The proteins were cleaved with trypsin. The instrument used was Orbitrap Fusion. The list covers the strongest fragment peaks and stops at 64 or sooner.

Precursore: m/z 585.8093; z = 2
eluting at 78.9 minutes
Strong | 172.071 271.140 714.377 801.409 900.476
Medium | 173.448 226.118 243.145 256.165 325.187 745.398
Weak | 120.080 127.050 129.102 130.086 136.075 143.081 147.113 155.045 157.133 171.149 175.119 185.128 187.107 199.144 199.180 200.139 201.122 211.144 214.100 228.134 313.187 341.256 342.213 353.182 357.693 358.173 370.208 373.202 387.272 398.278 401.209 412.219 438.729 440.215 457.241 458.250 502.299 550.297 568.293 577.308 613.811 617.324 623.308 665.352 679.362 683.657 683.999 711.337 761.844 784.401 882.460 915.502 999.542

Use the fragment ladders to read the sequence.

Charge 2+ and m/z 585.8093 put the neutral mass of the precursor at 1169.604 Da.

y ladder, starting at 19.018 for water plus a proton, read from the C-terminus:
y1 175.119: +156.101 = R
y3 387.272: +212.153 = a gap that could be L/I + V
y4 502.299: +115.027 = D
y5 617.324: +115.025 = D
y6 714.377: +97.053 = P
y7 801.409: +87.032 = S
y8 900.476: +99.067 = V
y9 999.542: +99.066 = V
Gap from the last y ion to MH+: 171.07 = a gap that could be G + N

b ions, from the N-terminus, starting at a proton (1.007):
b2 172.071: +171.064 = a gap that could be G + N
b3 271.140: +99.069 = V
b4 370.208: +99.068 = V
b5 457.241: +87.033 = S

That gives [gap 171.064]VVSPDD[gap 212.153]R; these steps do not settle the rest.

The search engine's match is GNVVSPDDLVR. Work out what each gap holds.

171.064: GN, 171.064 by calculation
212.153: LV, 212.152 by calculation
Total: 1169.604 Da calculated, 1169.604 Da from the precursor.

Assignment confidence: high, 99%
Identified fragments: y_1 +R at 175.119, y_3 +LV at 387.272, y_4 +D at 502.299, y_5 +D at 617.324, y_6 +P at 714.377, y_6 2+ at 357.693, y_7 +S at 801.409, y_7 2+ at 401.209, y_8 +V at 900.476, y_9 +V at 999.542, b_2 +GN at 172.071, b_3 +V at 271.140, b_4 +V at 370.208, b_5 +S at 457.241, y_8-H2O at 882.460, b_2-NH3 at 155.045, b_4-NH3 at 353.182, b_5-NH3 at 440.215, a_3 at 243.145, a_4 at 342.213, internal-VV-CO at 171.149, internal-VS at 187.107, internal-VV at 199.144, internal-NVV at 313.187